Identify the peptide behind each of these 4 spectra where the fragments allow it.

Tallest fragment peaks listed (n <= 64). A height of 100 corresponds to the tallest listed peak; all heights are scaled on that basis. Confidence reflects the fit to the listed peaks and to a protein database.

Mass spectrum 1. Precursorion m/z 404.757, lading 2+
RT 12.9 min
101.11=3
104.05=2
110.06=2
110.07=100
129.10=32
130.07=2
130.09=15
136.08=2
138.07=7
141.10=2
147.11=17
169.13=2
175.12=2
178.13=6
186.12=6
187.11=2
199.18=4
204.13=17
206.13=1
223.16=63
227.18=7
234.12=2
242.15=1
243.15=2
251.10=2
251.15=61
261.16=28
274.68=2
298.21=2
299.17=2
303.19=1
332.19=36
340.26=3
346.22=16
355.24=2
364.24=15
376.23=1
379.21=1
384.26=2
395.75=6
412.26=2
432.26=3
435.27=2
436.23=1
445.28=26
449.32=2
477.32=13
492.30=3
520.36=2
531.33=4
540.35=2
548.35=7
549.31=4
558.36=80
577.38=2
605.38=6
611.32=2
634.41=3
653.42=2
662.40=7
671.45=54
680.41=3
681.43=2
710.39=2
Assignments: 147.11: y1 +K, 204.13: y2 +G, 261.16: y3 +G, 332.19: y4 +A, 445.28: y5 +L, 558.36: y6 +L, 671.45: y7 +L, 251.15: b2 +HL, 364.24: b3 +L, 477.32: b4 +L, 548.35: b5 +A, 274.68: b5++, 605.38: b6 +G, 303.19: b6++, 662.40: b7 +G, 129.10: y1-H2O, 130.09: y1-NH3, 186.12: y2-H2O, 187.11: y2-NH3, 243.15: y3-H2O, 346.22: b3-H2O, 223.16: a2, 449.32: a4, 520.36: a5, 577.38: a6, 634.41: a7, 395.75: precursor-H2O++, 199.18: internal LL-CO, 227.18: internal LL, 242.15: internal LAG, 298.21: internal LLA, 299.17: internal LAGG, 340.26: internal LLL, 101.11: imm(K), 110.07: imm(H)
Best match: HLLLAGGK (99%)
Formula: C37H65N11O9; Cleavages seen: 7 of 7; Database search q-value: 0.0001; Taxon: Methanococcus maripaludis; Measured neutral mass: 807.499 Da

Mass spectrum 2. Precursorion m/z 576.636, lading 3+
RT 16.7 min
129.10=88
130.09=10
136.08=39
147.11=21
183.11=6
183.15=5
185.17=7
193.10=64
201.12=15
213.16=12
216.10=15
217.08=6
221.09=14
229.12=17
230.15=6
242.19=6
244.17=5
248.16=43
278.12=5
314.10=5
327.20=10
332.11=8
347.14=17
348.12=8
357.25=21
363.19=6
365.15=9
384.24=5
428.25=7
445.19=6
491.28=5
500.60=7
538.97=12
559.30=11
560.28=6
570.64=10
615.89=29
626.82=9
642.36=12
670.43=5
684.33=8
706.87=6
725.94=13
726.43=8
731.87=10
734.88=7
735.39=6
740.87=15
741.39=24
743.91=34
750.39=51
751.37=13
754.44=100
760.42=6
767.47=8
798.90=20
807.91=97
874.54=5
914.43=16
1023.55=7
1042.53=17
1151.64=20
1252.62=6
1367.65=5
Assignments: 147.11: y1 +K, 248.16: y2 +T, 363.19: y3 +D, 491.28: y4 +K, 751.37: y6 +ME, 914.43: y7 +Y, 1042.53: y8 +K, 642.36: y10++ +LK, 706.87: y11++ +E, 750.39: y12++ +S, 500.60: y12+++, 807.91: y13++ +D, 229.12: b2 +ID, 445.19: b4 +SE, 740.87: b12++, 129.10: y1-H2O, 130.09: y1-NH3, 230.15: y2-H2O, 741.39: y12-H2O++, 798.90: y13-H2O++, 731.87: b12-H2O++, 201.12: a2, 570.64: precursor-H2O+++, 217.08: internal SE, 242.19: internal LK, 314.10: internal DSE-H2O, 332.11: internal DSE, 136.08: imm(Y)
Best match: IDSELKKYMEKDTK (99%)
Formula: C75H126N18O26S; Cleavages seen: 11 of 13; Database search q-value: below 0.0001; Taxon: Methanococcus maripaludis; Measured neutral mass: 1726.886 Da

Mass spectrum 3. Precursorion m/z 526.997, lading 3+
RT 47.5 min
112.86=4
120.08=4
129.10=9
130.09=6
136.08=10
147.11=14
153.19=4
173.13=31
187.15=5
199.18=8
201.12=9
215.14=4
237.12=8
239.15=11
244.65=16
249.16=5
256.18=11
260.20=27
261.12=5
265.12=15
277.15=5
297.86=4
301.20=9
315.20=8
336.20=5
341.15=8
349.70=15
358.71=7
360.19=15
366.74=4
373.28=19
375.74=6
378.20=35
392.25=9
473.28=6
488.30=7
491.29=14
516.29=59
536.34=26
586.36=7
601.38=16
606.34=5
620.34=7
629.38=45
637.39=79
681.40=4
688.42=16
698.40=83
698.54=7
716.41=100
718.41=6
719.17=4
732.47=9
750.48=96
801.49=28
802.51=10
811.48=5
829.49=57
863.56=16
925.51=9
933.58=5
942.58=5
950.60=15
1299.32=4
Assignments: 147.11: y1 +K, 260.20: y2 +L, 373.28: y3 +L, 187.15: y3++, 536.34: y4 +Y, 637.39: y5 +T, 750.48: y6 +L, 375.74: y6++, 863.56: y7 +I, 950.60: y8 +S, 256.18: b2 +VR, 516.29: b4 +PY, 629.38: b5 +L, 315.20: b5++, 716.41: b6 +S, 358.71: b6++, 829.49: b7 +I, 942.58: b8 +L, 129.10: y1-H2O, 130.09: y1-NH3, 732.47: y6-H2O, 366.74: y6-H2O++, 933.58: y8-NH3, 239.15: b2-NH3, 336.20: b3-NH3, 698.40: b6-H2O, 349.70: b6-H2O++, 811.48: b7-H2O, 488.30: a4, 601.38: a5, 688.42: a6, 173.13: internal LS-CO, 201.12: internal LS, 215.14: internal LT, 237.12: internal TY-CO, 249.16: internal YL-CO, 261.12: internal PY, 265.12: internal TY, 277.15: internal YL, 360.19: internal LTY-H2O, 378.20: internal LTY, 491.29: internal ILTY, 136.08: imm(Y)
Best match: VRPYLSILTYLLK (50%) or VRPYLSIITYLLK (50%)
Leucine and isoleucine cannot be told apart here.
Measured neutral mass: 1577.969 Da

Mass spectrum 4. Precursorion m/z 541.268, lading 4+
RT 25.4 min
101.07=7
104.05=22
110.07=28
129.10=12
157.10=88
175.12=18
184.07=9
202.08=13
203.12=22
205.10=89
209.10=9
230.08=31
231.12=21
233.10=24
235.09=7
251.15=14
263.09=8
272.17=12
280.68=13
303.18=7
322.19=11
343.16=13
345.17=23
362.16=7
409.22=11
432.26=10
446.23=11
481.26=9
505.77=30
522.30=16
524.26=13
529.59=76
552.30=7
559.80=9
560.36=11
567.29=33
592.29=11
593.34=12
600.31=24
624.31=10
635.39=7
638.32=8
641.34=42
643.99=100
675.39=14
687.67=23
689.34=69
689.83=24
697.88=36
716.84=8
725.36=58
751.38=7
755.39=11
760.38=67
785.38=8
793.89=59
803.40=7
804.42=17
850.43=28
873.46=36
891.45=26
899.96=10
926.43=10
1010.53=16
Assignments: 175.12: y1 +R, 432.26: y3 +KE, 280.68: y4++ +K, 804.42: y6 +ED, 891.45: y7 +S, 446.23: y7++, 559.80: y9++ +NL, 624.31: y10++ +E, 689.83: y11++ +M, 725.36: y12++ +A, 793.89: y13++ +H, 529.59: y13+++, 850.43: y14++ +I, 567.29: y14+++, 899.96: y15++ +V, 600.31: y15+++, 643.99: y16+++ +M, 687.67: y17+++ +M, 233.10: b2 +TM, 272.17: y4-NH3++, 716.84: y12-NH3++, 785.38: y13-NH3++, 205.10: a2, 203.12: internal MV-CO, 209.10: internal HA, 231.12: internal MV, 235.09: internal MM-CO, 251.15: internal IH, 263.09: internal MM, 322.19: internal IHA, 362.16: internal MMV, 481.26: internal MVIH, 104.05: imm(M), 110.07: imm(H)
Best match: TMMVIHAMENLSEDKKER (99%)
Formula: C89H152N26O30S3; Cleavages seen: 14 of 17; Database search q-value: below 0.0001; Taxon: Methanococcus maripaludis; Measured neutral mass: 2161.043 Da

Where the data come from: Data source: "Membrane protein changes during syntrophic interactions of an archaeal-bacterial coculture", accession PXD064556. Species in the dataset: Nitratidesulfovibrio vulgaris str. Hildenborough and Methanococcus maripaludis S2. Recorded for this sample: treatment: monoculture; material: whole cells; medium: CCMA medium, anaerobic, 37 °C; time: stationary phase. Digestion: trypsin. Instrument: Orbitrap Exploris 480, HCD.